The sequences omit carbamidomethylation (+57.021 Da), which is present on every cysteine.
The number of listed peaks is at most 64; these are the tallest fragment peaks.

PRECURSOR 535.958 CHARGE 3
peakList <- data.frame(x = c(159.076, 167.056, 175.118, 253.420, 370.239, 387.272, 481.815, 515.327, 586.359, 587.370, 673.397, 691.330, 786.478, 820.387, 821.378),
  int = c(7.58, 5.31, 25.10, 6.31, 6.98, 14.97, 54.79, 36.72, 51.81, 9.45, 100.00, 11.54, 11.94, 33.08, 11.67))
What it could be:
  KQFASEEISAQVLR (firm)
Modified residues: none | Elemental formula: C70H116N20O23 | Calculated mass: 1604.8522 Da | Explained intensity: 77% | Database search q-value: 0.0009 | Order taken from the database: K1-E6, V12-L13
Marked peaks:
ion	m/z
int(AS)	159.08
y1	175.12
y3-NH3	370.24
y3	387.27
y4	515.33
y5	586.36
y6	673.40
b6	691.33
y7	786.48
b7	820.39

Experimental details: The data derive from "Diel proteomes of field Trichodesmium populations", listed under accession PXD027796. Protein digestion was performed with trypsin. The mass spectrometer used for acquisition was Q Exactive HF.